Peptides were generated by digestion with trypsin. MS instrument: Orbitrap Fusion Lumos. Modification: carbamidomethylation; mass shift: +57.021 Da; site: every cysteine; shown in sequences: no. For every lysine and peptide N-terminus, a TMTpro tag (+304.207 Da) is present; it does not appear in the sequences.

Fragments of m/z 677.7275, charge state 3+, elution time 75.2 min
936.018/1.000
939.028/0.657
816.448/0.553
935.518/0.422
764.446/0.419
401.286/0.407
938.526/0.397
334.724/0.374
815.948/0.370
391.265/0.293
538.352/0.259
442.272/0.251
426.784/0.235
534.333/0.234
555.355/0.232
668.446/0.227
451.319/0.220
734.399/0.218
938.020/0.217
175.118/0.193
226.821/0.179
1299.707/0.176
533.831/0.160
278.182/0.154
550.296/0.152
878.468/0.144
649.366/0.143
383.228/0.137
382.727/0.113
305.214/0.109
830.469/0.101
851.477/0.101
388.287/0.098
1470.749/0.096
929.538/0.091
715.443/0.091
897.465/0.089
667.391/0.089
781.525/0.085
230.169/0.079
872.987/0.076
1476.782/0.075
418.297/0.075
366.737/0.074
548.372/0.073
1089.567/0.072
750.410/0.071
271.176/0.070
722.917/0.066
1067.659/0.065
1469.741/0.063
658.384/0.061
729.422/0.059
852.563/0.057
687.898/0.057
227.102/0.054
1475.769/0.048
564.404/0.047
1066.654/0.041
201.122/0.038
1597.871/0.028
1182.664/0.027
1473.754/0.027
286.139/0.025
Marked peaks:
* 175.118 = y1
* 271.176 = y2-NH3
* 305.214 = cleaved tag
* 366.737 = b4 2+
* 401.286 = y3
* 418.297 = b1
* 548.372 = a3
* 658.384 = y6
* 715.443 = b4-NH3
* 722.917 = b11 2+
* 729.422 = y7
* 815.948 = b13 2+
* 816.448 = b13 2+ iso1
* 830.469 = y8
* 929.538 = y9
* 1089.567 = y10
* 1299.707 = y12
Proposed peptide: LTGRPICVTAAADILR, probability 0.99
Elemental formula: C82[13C]7H156N24[15N]2O25S | Mass error: -1.2 ppm | Backbone bonds with an ion: 10 of 15 | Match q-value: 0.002 | Precursor neutral mass: 2030.161 Da | Order not fixed by the main ion series: T2-R4, P5-I6, A12-D13
Further peaks fit a co-eluting peptide: HILIAVDLSPESK, 3+, precursor 677.41. Ions: y1 451.319, y2 538.352, b2 555.355, y3 667.391, y4 764.446, b4 781.525, y5 851.477, b5 852.563, b7 1066.654